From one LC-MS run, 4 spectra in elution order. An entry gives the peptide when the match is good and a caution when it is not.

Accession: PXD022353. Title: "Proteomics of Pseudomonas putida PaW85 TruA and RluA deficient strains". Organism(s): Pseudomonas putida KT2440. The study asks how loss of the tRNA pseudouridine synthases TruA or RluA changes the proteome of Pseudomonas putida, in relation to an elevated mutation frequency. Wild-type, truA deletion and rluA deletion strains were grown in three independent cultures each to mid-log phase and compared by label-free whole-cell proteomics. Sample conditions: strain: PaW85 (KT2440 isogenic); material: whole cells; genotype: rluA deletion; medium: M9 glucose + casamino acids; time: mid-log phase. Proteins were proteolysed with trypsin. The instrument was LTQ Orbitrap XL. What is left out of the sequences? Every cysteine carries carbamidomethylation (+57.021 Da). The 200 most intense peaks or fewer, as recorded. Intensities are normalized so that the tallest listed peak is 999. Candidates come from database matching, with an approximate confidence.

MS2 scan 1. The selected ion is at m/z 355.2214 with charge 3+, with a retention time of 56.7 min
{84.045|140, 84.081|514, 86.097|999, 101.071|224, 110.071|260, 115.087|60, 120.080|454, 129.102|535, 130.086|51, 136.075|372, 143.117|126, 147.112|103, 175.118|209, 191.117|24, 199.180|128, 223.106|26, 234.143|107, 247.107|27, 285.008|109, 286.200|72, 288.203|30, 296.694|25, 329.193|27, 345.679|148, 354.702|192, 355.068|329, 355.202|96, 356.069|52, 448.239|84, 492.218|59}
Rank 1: KKLFVDVSK (confidence 70%)
Assigned peaks:
84.08,immonium K-NH3
86.10,immonium L/I
120.08,immonium F
129.10,b2 2+
130.09,y1-NH3
147.11,y1
234.14,y2
448.24,y4

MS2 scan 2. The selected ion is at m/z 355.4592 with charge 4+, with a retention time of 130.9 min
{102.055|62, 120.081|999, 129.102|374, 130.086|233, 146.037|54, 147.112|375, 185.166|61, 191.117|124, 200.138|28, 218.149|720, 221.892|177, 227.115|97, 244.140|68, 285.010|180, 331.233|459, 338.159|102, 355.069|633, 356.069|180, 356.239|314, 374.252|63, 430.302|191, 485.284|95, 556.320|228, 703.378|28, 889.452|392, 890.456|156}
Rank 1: SRLQAFEGVVIAK as its M+1 isotope (confidence 90%)
Theoretical neutral mass: 1416.8089 Da | Share of listed intensity explained: 70%
Assigned peaks:
102.06,immonium E
120.08,immonium F
129.10,y1-H2O
130.09,y1-NH3
147.11,y1
200.14,y2-H2O
218.15,y2
227.12,b2-NH3
244.14,b2
331.23,y3
430.30,y4
485.28,b4
556.32,b5
703.38,b6
889.45,b8
890.46,b8 M+1

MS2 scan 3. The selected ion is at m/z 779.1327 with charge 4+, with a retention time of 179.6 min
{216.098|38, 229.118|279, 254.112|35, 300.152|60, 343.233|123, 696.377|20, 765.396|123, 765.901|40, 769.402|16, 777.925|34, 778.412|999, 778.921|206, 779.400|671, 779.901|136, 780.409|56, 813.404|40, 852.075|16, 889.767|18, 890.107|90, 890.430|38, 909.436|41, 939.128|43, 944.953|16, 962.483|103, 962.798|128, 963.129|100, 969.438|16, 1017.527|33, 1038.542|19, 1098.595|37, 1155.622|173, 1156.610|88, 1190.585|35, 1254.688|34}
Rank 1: VEAFNDAQDHFVSYVHVGAAAEHYLPVK (confidence 90%)
Theoretical neutral mass: 3112.5043 Da | Share of listed intensity explained: 23%
Assigned peaks:
229.12,b2
300.15,b3
343.23,y3
696.38,y13 2+
813.40,y22 3+
889.77,y24 3+
962.48,y26 3+
1098.60,y10
1155.62,y11
1254.69,y12

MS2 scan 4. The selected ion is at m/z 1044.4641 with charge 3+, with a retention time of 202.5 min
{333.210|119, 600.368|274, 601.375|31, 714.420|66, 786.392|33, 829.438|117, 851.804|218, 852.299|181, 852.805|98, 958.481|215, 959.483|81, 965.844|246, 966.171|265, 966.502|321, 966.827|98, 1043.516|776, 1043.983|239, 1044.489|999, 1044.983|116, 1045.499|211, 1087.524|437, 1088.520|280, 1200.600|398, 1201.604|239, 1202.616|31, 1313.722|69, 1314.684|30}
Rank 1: unidentified